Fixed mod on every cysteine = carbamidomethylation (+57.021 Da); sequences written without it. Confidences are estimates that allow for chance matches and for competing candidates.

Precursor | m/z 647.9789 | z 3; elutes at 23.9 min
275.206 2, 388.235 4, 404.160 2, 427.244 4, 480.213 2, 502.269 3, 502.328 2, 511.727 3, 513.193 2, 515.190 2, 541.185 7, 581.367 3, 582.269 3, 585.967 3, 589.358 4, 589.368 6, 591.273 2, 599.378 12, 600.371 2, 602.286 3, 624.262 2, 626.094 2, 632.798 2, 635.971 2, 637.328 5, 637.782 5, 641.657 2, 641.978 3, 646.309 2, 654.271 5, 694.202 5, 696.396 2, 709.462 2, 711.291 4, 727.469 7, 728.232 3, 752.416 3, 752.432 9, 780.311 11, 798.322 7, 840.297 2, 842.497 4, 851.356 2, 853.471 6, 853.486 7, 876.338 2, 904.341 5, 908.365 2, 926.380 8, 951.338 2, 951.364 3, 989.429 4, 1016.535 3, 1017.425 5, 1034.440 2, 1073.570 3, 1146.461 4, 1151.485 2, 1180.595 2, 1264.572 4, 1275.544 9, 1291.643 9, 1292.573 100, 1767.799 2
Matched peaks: 275.206 y2, 427.244 y7²⁺, 480.213 int TYSQ, 541.185 b5, 589.368 y5, 641.978 precursor-H2O³⁺, 654.271 b6, 711.291 b7, 752.432 y6, 780.311 b8-H2O, 798.322 b8, 851.356 b9-H2O, 853.471 y7, 908.365 b10-H2O, 926.380 b10, 1016.535 y8, 1073.570 y9
Proposed peptide: DAHGCIGSAGYTYSQVKK
Reliability: near certain
Close rivals: none found
Monoisotopic mass: 1940.9051 Da
Mass error: +5.0 ppm
Bonds covered: 10 of 17
Order not shown by the fragments: D1-C5, S14-V16

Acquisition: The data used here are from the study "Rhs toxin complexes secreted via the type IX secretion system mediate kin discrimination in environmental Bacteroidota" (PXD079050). The sample analysed here came from Chryseobacterium nematophagum. Sample details: material: culture supernatant (secreted proteins); time: overnight culture; extract: TCA precipitation. Proteins were digested with trypsin. MS/MS acquired on timsTOF HT.